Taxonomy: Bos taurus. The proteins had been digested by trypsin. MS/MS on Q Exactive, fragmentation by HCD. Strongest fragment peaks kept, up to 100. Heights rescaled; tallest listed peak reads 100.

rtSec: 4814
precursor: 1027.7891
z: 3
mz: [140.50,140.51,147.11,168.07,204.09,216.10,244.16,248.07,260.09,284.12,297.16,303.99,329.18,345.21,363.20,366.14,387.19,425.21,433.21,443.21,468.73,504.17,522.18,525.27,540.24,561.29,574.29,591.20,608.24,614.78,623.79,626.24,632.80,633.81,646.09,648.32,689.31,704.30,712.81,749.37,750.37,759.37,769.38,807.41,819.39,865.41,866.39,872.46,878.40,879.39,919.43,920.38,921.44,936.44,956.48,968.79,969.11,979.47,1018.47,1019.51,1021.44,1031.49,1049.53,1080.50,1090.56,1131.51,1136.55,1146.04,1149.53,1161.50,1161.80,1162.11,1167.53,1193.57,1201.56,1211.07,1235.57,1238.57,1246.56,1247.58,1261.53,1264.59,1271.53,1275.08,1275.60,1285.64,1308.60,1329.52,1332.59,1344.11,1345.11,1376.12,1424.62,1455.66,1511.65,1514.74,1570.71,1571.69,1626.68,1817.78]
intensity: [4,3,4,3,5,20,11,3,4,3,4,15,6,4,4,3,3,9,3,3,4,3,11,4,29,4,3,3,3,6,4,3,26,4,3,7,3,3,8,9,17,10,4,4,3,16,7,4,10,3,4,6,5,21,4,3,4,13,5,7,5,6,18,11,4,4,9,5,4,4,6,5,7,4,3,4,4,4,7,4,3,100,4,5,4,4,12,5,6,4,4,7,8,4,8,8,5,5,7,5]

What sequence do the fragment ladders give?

For precursor m/z 1027.7891 and charge 3+: neutral mass 3080.345 Da.

y series | from C-terminus | start H2O + H+ (19.018):
y1 147.11: +128.09 = K
y2 244.16: +97.05 = P
y3 345.21: +101.05 = T
y5 561.29: +216.08 = a gap that fits D + T, or E + S (order open)
y6 648.32: +87.03 = S
y7 749.37: +101.05 = T
y8 878.40: +129.03 = E
y9 979.47: +101.07 = T
y10 1080.50: +101.03 = T
y11 1167.53: +87.03 = S
y12 1264.59: +97.06 = P
y13 1424.62: +160.03 = C(+57.02)
y14 1511.65: +87.03 = S
y15 1626.68: +115.03 = D
Mass difference, last y ion to MH+: 1454.67 = a gap, not read here

From the N-terminus, the b series, with one proton (1.007) as its origin:
b 297.16: +296.15 = a gap, not read here
b 425.21: +128.05 = Q
b 540.24: +115.03 = D
b 750.37: +210.13 = a gap that fits L/I + P (order open)
b 865.41: +115.04 = D
b 936.44: +71.03 = A
b 1049.53: +113.09 = L/I
b 1136.55: +87.02 = S
b 1193.57: +57.02 = G
b 1308.60: +115.03 = D
b 1455.66: +147.06 = F

These steps get as far as [296.15]QD[210.13]DALSGDFDSC[+57.0215]PSTTETS[216.08]TPK, leaving the gaps open. Leu and Ile weigh the same, so both are written L.

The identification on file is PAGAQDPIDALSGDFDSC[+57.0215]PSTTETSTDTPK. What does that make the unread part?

Gap 296.15 -> PAGA (296.148)
Gap 210.13 -> PI (210.137)
Gap 216.08 -> TD (216.075)
The peptide's calculated mass is 3080.340 Da.

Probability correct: 99%
Annotated peaks:
* 147.11 = y1
* 244.16 = y2
* 345.21 = y3
* 561.29 = y5
* 648.32 = y6
* 749.37 = y7
* 878.40 = y8
* 979.47 = y9
* 1080.50 = y10
* 1167.53 = y11
* 1264.59 = y12
* 632.80 = y12^2+
* 1424.62 = y13
* 712.81 = y13^2+
* 1511.65 = y14
* 1626.68 = y15
* 297.16 = b4
* 425.21 = b5
* 540.24 = b6
* 750.37 = b8
* 865.41 = b9
* 936.44 = b10
* 1049.53 = b11
* 1136.55 = b12
* 1193.57 = b13
* 1308.60 = b14
* 1455.66 = b15
* 1570.71 = b16
* 1817.78 = b18
* 443.21 = y4-NH3
* 1149.53 = y11-H2O
* 1246.56 = y12-H2O
* 1247.58 = y12-NH3
* 623.79 = y12-H2O^2+
* 704.30 = y13-NH3^2+
* 919.43 = b10-NH3
* 248.07 = internal-SC[+57.0215]
* 260.09 = internal-SGD
* 329.18 = internal-ALSG
* 387.19 = internal-DALS